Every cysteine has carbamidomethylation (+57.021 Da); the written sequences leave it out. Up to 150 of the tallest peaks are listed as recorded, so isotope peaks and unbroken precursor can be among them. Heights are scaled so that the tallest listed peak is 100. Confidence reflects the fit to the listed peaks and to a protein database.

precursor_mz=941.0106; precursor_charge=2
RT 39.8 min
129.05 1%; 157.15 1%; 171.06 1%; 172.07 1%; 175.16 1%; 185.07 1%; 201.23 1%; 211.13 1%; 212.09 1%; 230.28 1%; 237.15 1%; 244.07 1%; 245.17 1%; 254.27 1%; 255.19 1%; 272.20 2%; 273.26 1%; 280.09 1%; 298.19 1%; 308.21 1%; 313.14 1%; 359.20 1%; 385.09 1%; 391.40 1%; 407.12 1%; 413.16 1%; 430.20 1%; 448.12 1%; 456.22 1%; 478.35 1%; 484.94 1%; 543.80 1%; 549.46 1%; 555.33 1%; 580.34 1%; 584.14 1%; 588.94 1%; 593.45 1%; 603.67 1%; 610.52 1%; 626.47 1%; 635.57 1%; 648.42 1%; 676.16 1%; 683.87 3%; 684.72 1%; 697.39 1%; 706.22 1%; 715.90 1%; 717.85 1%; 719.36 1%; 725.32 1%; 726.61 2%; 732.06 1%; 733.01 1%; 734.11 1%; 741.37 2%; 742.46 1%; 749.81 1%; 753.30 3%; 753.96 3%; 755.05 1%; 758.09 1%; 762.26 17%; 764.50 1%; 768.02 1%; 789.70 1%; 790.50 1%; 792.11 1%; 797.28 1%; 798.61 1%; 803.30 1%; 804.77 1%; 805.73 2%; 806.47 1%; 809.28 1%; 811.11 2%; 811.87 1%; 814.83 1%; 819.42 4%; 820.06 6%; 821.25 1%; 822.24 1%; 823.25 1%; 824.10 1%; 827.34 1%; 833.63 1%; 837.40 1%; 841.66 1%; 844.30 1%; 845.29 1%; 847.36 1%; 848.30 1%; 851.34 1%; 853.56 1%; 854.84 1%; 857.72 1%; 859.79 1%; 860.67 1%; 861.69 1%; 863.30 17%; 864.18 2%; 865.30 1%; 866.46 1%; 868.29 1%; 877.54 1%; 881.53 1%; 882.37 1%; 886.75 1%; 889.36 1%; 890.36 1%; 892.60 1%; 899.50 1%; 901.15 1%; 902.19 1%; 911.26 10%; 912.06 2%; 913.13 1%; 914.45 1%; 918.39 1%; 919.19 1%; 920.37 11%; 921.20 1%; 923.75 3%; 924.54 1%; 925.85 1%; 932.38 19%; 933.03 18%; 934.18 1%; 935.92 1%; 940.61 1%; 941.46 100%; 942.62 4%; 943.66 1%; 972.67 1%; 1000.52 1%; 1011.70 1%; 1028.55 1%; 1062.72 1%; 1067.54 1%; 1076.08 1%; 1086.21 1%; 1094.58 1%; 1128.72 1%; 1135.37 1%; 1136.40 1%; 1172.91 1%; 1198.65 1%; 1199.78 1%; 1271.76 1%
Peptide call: AGDDAPRAVFPSIVGRPR
Confidence: near certain
Modified residues: none
Chemical formula: C82H133N27O24
Theoretical neutral mass: 1880.0017 Da
Cleavages seen: 8 of 17
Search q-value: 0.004
Neutral mass: 1880.007 Da
Annotated peaks: 129.05: b2 | 255.19: y2-NH3 | 272.20: y2 | 359.20: b4 | 726.61: y13++ | 762.26: y14++ | 805.73: b16++ | 819.42: y15++ | 853.56: b9 | 881.53: y8 | 882.37: y8 isotope | 932.38: precursor-H2O++ | 1000.52: b10 | 1028.55: y9 | 1198.65: y11 | 1199.78: y11 isotope

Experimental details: The sample under study is from Sus scrofa domesticus. Sample conditions: strain: Duroc; material: seminal plasma extracellular vesicles; method: nano-LC C18, Orbitrap Fusion Lumos, positive mode, data-dependent acquisition. Enzyme: trypsin. The fragmentation method was HCD. Low-resolution MS/MS; allow 0.5 m/z on fragment masses.